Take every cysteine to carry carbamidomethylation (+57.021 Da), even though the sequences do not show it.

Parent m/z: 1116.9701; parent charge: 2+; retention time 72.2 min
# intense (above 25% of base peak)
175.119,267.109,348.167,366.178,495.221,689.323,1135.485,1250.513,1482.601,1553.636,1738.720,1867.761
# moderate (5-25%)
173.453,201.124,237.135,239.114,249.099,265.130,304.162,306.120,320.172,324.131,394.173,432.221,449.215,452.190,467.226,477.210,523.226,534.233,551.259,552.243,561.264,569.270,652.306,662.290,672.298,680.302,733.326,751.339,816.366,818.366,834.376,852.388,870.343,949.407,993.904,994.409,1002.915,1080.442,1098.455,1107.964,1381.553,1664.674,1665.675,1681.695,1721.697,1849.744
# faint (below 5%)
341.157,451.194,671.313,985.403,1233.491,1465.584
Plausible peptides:
1. EVHEGQATMDWMEQEQER, almost certain, 99%
Modifications: none; Formula: C91H137N27O35S2; Monoisotopic mass: 2231.9212 Da; Taxon: Fusobacterium nucleatum; Order not shown by the fragments: E1-V2
Ion assignments:
* 366.178 = b3
* 1135.485 = y8
* 348.167 = b3-H2O
* 1738.720 = y14
* 267.109 = int HE
* 1482.601 = y11
* 1553.636 = y12
* 689.323 = y5
* 1250.513 = y9
* 495.221 = b4
* 175.119 = y1
* 1867.761 = y15
* 1381.553 = y10
* 949.407 = y7
* 1002.915 = y16++
* 818.366 = y6
* 477.210 = b4-H2O
* 432.221 = y3
* 680.302 = b6
* 249.099 = int HE-H2O
* 452.190 = int HEGQ
* 662.290 = b6-H2O
* 751.339 = b7
* 552.243 = b5
* 561.264 = y4
* 239.114 = int HE-CO
* 534.233 = b5-H2O
* 306.120 = int HEG-H2O
* 1721.697 = y14-NH3
* 994.409 = y16-NH3++
* 324.131 = int HEG
* 1098.455 = b10
* 237.135 = int VH
* 1107.964 = precursor-H2O++
* 201.124 = a2
* 467.226 = a4
* 1681.695 = y13
* 733.326 = b7-H2O
* 834.376 = b8-H2O
* 1665.675 = y13-NH3 isotope
* 1080.442 = b10-H2O
* 672.298 = y5-NH3
* 1849.744 = y15-H2O
* 993.904 = y16-H2O++
* 852.388 = b8
* 304.162 = y2
* 1664.674 = y13-NH3
* 652.306 = a6
* 1233.491 = y9-NH3
* 1465.584 = y11-NH3
* 671.313 = y5-H2O

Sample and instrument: Sample species: Fusobacterium nucleatum subsp. nucleatum ATCC 23726. Enzyme: trypsin. Spectra were acquired by HCD fragmentation; the instrument was Orbitrap Fusion.